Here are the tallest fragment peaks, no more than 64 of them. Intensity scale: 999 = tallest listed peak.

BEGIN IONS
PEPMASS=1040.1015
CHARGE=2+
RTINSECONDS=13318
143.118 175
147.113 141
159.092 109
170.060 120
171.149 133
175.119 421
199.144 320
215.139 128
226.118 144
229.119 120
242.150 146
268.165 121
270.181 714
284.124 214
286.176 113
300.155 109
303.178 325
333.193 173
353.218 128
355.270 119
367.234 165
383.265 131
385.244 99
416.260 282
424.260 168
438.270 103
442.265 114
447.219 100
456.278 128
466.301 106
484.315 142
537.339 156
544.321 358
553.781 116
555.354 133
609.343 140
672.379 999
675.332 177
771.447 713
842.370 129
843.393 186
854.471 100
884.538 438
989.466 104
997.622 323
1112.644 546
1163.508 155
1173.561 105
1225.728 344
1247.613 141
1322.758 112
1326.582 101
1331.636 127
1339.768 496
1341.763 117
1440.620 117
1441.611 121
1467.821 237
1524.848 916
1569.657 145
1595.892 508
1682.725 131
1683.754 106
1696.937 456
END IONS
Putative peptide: VVALTAGQNLDLLVQQIQR [0.99]
Modified residues: none | Chemical formula: C91H159N27O28 | Theoretical neutral mass: 2078.1848 Da | Cleavages seen: 17 of 18 | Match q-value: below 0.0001 | Observed mass: 2078.188 Da | Residues whose order the peaks leave open: none
Matched peaks:
- y5, 672.38
- y13, 1524.85
- b3, 270.18
- y6, 771.45
- y9, 1112.64
- y14, 1595.89
- y11, 1339.77
- y15, 1696.94
- y7, 884.54
- y1, 175.12
- y4, 544.32
- y10, 1225.73
- y2, 303.18
- y8, 997.62
- b2, 199.14
- y3, 416.26
- y12, 1467.82
- b6-H2O, 537.34
- int(QI), 242.15
- b5, 484.32
- a2, 171.15
- b6, 555.35
- b4, 383.27
- int(LT), 215.14
- int(ALT-H2O), 268.17
- int(LD), 229.12
- a4, 355.27
- int(ALT), 286.18
- y11-NH3, 1322.76
- b5-H2O, 466.30
- b9, 854.47
- int(VALT), 385.24

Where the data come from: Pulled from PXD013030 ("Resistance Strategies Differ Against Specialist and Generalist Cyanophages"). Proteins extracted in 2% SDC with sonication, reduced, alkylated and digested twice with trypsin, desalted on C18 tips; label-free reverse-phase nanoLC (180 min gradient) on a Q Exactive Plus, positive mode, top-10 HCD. Experimental condition: organism: Synechococcus; treatment: cyanophage infection. Protein digestion was performed with trypsin. How were the ions fragmented? By HCD.